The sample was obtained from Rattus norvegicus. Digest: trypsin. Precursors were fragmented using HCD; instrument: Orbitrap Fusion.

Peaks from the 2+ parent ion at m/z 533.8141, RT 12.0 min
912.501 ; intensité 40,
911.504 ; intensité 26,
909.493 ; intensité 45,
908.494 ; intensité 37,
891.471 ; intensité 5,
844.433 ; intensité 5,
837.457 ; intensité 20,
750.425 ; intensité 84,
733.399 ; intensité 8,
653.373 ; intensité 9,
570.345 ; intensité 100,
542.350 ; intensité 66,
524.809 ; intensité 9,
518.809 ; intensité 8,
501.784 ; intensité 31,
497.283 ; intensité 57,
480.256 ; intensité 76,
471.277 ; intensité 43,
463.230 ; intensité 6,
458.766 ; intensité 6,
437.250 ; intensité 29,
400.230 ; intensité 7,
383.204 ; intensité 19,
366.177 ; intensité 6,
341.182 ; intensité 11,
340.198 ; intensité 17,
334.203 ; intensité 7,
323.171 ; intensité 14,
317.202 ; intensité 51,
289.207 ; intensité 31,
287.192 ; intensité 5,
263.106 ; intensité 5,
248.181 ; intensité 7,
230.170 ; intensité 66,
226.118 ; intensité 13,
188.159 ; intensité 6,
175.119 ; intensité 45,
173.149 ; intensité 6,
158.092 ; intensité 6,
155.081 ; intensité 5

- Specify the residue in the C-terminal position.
  Arginine, written R.

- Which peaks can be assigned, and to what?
    175.119 y1 +R
  400.230 y3 +PQ
  497.283 y4 +P
  653.373 y6 +GV
  750.425 y7 +P
  317.202 b1 +(tmt)-S
  471.277 b3 +PG
  570.345 b4 +V
  158.092 y1-NH3
  383.204 y3-NH3
  480.256 y4-NH3
  733.399 y7-NH3
  289.207 a1
  542.350 a4
  524.809 prec-H2O++
  155.081 internal PG
  226.118 internal PQ
  323.171 internal PPQ
  230.170 cleaved tag

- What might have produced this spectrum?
  (tmt)-SPGVPPQR
Conf.: 0.99

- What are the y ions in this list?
  y1, y3, y4, y6 and y7.

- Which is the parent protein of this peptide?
  Fetuin-B (Fetub, Q9QX79), residues 244 to 251.